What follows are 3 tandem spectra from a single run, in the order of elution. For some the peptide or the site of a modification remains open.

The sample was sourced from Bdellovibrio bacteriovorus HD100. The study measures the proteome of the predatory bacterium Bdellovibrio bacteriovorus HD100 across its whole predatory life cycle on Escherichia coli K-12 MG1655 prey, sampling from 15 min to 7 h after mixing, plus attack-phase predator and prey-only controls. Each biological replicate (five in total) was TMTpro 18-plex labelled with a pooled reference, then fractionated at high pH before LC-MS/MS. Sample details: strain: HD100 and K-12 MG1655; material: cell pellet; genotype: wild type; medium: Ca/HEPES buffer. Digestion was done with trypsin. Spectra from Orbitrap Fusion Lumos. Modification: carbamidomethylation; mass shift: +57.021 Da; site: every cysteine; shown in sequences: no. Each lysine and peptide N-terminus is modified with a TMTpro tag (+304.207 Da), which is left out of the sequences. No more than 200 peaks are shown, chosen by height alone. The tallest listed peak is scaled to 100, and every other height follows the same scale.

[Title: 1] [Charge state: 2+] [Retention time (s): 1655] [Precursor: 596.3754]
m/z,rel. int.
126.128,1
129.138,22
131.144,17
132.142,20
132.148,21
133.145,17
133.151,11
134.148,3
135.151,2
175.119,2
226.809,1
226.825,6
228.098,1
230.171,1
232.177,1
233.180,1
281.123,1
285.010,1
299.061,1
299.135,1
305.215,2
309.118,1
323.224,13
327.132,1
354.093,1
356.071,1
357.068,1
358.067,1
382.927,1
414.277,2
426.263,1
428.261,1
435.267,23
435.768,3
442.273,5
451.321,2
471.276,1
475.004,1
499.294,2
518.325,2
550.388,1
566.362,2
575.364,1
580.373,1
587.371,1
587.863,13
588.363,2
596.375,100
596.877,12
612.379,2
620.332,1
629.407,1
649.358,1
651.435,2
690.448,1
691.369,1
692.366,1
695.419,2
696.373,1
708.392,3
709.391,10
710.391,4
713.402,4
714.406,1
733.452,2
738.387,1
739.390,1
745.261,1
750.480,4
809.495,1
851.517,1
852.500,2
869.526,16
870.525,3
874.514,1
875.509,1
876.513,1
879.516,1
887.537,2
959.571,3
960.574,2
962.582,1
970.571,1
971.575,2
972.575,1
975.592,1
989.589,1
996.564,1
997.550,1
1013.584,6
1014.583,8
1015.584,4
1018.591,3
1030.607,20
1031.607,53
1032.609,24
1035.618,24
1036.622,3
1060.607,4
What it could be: no peptide assigned

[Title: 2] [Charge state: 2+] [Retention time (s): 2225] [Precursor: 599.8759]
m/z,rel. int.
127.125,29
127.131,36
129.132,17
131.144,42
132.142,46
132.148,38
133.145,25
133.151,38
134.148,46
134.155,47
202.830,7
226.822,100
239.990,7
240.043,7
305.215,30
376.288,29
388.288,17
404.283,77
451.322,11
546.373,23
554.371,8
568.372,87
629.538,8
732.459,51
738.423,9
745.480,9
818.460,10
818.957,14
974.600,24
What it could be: no confident match

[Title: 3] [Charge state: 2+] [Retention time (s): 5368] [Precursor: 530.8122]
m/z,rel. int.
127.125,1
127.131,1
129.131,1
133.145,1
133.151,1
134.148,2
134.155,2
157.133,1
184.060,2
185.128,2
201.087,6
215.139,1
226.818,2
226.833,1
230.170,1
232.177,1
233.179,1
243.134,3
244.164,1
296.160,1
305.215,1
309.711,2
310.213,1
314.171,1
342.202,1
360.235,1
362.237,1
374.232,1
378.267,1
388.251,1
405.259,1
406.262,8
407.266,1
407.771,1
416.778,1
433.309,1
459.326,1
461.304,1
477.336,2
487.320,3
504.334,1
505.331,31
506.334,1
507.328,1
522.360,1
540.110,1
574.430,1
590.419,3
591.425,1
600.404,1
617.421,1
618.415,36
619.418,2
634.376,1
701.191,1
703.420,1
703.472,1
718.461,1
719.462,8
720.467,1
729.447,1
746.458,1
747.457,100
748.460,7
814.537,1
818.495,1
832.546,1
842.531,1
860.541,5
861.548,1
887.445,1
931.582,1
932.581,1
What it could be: unassigned